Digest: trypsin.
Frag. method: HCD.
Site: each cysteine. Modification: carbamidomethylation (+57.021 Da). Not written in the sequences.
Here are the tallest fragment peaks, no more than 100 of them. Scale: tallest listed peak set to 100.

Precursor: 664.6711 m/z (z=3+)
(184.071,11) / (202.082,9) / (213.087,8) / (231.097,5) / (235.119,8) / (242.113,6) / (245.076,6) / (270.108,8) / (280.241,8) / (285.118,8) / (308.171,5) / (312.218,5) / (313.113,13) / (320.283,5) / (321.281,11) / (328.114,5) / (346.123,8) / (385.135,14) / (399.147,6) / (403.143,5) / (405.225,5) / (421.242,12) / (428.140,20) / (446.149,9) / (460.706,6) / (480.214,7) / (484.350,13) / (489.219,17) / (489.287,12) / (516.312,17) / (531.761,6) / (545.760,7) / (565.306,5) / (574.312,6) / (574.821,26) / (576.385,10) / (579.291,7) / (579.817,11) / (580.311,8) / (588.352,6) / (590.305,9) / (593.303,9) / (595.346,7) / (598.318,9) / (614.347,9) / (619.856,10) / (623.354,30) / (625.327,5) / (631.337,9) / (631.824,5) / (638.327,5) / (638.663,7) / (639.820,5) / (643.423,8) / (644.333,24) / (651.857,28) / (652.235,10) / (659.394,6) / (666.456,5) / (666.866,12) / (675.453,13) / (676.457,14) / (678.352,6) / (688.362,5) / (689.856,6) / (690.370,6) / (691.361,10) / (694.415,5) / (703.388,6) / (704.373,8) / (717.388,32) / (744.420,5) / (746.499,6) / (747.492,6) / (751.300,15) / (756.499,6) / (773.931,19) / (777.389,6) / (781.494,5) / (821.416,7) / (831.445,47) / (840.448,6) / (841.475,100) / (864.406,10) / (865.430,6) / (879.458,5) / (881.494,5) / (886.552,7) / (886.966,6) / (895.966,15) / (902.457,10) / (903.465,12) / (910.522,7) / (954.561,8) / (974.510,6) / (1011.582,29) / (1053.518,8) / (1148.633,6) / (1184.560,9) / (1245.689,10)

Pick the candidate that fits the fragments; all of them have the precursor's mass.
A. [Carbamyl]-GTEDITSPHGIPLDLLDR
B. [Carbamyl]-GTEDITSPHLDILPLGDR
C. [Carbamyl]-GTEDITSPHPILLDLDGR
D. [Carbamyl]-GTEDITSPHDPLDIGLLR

Answer: A

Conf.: confident
Labelled peaks: 516.312 = y4, 631.337 = y5, 744.420 = y6, 841.475 = y7, 421.242 = y7++, 954.561 = y8, 1011.582 = y9, 1148.633 = y10, 574.821 = y10++, 1245.689 = y11, 623.354 = y11++, 666.866 = y12++, 717.388 = y13++, 773.931 = y14++, 831.445 = y15++, 895.966 = y16++, 202.082 = b2, 446.149 = b4, 614.347 = y11-H2O++, 886.966 = y16-H2O++, 184.071 = b2-H2O, 313.113 = b3-H2O, 428.140 = b4-H2O, 213.087 = internal TE-H2O, 231.097 = internal TE, 235.119 = internal PH, 245.076 = internal ED, 308.171 = internal HGI, 328.114 = internal TED-H2O, 346.123 = internal TED, 405.225 = internal PHGI